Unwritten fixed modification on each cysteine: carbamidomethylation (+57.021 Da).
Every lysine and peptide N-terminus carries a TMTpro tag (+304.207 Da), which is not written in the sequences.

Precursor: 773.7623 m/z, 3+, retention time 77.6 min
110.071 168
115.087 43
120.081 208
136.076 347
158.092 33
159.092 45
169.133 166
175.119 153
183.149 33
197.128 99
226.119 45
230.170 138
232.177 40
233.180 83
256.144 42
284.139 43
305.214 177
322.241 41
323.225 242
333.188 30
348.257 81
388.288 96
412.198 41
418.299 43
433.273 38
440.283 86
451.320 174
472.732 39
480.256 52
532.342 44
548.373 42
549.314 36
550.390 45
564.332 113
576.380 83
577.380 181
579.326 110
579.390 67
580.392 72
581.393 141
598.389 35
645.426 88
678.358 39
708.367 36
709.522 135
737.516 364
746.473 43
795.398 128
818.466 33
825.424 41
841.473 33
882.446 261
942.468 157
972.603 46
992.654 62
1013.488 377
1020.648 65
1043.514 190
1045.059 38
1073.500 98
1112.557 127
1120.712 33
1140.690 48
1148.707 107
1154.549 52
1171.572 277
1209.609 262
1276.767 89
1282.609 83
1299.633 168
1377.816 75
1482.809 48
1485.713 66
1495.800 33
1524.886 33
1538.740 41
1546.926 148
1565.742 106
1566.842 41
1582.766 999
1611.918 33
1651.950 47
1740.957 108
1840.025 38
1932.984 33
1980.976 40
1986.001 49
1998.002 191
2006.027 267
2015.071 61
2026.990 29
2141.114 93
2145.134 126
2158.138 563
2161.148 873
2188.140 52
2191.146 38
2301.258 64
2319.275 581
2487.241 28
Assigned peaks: 175.119 [y1 +R]; 333.188 [y3 +GT]; 480.256 [y4 +F]; 579.326 [y5 +V]; 708.367 [y6 +E]; 795.398 [y7 +S]; 942.468 [y8 +F]; 1043.514 [y9 +T]; 1171.572 [y10 +Q]; 1299.633 [y11 +Q]; 1485.713 [y12 +W]; 1582.766 [y13 +P]; 737.516 [b1 +K]; 1020.648 [b3 +PW]; 1148.707 [b4 +Q]; 1276.767 [b5 +Q]; 1377.816 [b6 +T]; 1524.886 [b7 +F]; 1611.918 [b8 +S]; 1740.957 [b9 +E]; 1840.025 [b10 +V]; 158.092 [y1-NH3]; 1154.549 [y10-NH3]; 1282.609 [y11-NH3]; 1565.742 [y13-NH3]; 709.522 [a1]; 992.654 [a3]; 1120.712 [a4]; 2319.275 [prec]; 412.198 [internal-PWQ]; 120.081 [immonium F]; 159.092 [immonium W]; 305.214 [whole tag]
Best candidate: KPWQQTFSEVFGTR, 99%
Formula: C95[13C]14H165N23[15N]4O28 | Calculated mass: 2318.2668 Da | Precursor error: -0.8 ppm | Matched intensity: 40% | Cleavages seen: 12 of 13 | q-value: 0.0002 | Source protein: Palmitoyltransferase (Zdhhc21, A6J842) | Protein's organism: Rattus norvegicus | Order not fixed by the main ion series: G12-T13

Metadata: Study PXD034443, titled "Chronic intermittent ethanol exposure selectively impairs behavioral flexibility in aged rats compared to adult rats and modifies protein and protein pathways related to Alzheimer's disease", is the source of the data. In terms of species, the sample is from Rattus norvegicus. Recorded for this sample: material: hippocampus; time: aged (70 weeks old at start); tmt mix: ethanol gavage and water gavage rats; fraction: 21. The digestion used trypsin. These spectra were measured on Q Exactive HF.